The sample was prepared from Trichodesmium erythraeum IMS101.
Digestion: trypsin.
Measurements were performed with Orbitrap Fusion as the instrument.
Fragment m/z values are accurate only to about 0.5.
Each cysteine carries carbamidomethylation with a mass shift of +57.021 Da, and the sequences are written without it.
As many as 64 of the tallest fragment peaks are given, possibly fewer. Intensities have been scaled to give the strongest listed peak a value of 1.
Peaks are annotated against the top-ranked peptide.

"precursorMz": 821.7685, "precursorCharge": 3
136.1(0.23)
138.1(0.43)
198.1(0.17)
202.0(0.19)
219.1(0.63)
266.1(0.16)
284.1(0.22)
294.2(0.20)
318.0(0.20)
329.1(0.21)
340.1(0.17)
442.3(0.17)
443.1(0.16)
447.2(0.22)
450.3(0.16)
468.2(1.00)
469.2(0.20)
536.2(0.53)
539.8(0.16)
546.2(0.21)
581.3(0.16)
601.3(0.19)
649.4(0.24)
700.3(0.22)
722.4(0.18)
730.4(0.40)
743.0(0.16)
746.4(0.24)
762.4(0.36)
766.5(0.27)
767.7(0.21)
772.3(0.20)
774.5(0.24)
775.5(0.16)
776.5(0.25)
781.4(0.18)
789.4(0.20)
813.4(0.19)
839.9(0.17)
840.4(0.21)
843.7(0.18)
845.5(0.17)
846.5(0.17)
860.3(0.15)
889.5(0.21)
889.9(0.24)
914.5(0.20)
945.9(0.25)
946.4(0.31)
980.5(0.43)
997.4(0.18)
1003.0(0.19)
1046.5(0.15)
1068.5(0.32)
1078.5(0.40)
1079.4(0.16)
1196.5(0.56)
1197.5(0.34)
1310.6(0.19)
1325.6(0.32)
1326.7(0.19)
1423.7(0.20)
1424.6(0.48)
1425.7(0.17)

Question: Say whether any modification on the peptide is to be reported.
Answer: Nope.

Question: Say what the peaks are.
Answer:
y_2 284.1
y_4 468.2
y_5 581.3
y_7 781.4
y_10 1078.5
y_10 2+ 539.8
y_14 2+ 789.4
y_15 2+ 840.4
y_16 2+ 889.9
y_17 2+ 946.4
y_18 2+ 1003.0
y_19 2+ 1068.5
b_3 329.1
y_2-H2O 266.1
y_4-H2O 450.3
b_4-H2O 442.3
y_4 isotope 469.2
y_10 isotope 1079.4

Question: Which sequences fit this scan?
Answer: LSQMLLVTLRDDPAEAEIPSHK (99%)

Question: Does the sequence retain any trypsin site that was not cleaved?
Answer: Yes: after R10 (1 in all).

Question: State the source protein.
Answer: Proline--tRNA ligase (proS, Q116D3), residues 3 to 24.

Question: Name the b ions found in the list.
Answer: b3.